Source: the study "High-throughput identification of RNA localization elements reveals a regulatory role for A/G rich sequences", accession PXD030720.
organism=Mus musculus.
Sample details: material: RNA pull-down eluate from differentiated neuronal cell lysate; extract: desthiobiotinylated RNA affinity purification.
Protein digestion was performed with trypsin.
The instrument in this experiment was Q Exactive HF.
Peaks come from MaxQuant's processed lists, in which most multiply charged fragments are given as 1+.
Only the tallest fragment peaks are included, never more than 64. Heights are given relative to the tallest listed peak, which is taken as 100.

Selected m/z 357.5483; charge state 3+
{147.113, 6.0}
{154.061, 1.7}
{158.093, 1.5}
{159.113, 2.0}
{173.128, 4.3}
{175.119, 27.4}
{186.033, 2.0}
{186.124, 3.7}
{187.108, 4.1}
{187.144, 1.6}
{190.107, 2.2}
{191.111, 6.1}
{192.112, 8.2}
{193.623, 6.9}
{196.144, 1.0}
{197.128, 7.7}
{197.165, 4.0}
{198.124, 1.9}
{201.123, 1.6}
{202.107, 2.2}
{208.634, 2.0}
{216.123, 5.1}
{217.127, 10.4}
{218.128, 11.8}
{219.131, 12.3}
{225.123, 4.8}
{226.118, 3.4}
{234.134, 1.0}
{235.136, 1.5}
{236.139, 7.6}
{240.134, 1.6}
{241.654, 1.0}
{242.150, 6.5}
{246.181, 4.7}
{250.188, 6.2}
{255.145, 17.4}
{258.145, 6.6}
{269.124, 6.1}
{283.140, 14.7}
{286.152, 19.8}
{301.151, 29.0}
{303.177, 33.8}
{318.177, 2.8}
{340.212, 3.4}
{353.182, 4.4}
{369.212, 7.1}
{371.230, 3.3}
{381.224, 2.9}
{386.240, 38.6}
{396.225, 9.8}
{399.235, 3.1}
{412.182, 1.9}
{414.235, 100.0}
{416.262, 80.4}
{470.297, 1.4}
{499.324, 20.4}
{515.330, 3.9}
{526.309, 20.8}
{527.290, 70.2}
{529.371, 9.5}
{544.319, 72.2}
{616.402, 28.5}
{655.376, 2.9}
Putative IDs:
- KGDIIQLQR	0.99
Mods: none; Chemical formula: C46H83N15O14; Error: -1.2 ppm; Explained intensity: 68%; Bond coverage: 7 of 8; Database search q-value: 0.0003; From protein: Bifunctional glutamate/proline--tRNA ligase (Eprs1, Q8CGC7); Taxon: Mus musculus; Measured neutral mass: 1069.623 Da; Order taken from the database: K1-G2
Identified fragments: 414.235 b4, 416.262 y3, 544.319 y4, 527.290 y4-NH3, 386.240 a4, 303.177 y2, 301.151 b3, 175.119 y1, 526.309 y4-H2O, 286.152 y2-NH3, 283.140 b3-H2O, 396.225 b4-H2O, 242.150 internal IQ, 186.124 b2, 399.235 y3-NH3, 655.376 b6, 208.634 y3^2+, 158.093 y1-NH3